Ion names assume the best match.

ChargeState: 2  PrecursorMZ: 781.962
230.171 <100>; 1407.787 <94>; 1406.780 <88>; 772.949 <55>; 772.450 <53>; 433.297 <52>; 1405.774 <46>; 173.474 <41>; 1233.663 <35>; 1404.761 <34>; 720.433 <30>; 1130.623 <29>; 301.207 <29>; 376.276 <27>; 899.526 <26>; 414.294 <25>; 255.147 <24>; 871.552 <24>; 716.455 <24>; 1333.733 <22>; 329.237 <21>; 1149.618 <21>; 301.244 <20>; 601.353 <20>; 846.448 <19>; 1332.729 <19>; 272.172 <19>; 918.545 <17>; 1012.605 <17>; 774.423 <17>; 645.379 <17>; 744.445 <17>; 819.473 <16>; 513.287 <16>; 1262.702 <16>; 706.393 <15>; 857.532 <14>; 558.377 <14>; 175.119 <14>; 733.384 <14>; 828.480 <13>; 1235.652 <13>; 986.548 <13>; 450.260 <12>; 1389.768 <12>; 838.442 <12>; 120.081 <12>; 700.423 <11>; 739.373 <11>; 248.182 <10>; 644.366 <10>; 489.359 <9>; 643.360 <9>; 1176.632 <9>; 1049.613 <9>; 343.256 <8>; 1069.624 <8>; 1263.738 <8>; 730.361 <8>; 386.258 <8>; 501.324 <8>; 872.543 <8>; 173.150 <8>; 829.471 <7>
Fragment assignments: y1 +K(tmt) 376.276, y2 +G 433.297, y5 +DVP 744.445, y6 +L 857.532, b1 +(tmt)-L 343.256, b4 +EFS 706.393, b5 +L 819.473, b8 +DVP 1130.623, b3-H2O 601.353, precursor-H2O(2+) 772.949, F immonium 120.081, tag ion 230.171
Best hit: (tmt)-LEFSLDVPGK(tmt), probability 0.70; else (tmt)-LEFSLVDPGK(tmt), probability 0.20
These differ by one swap of neighbours.
Neutral mass: 1561.909 Da

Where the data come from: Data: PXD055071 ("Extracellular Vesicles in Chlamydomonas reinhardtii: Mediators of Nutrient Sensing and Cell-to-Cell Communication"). The material is from Chlamydomonas reinhardtii. Conditions of this sample: material: extracellular vesicles from culture medium. Proteolysis was carried out with trypsin. Instrument: Orbitrap Fusion; fragmentation: HCD.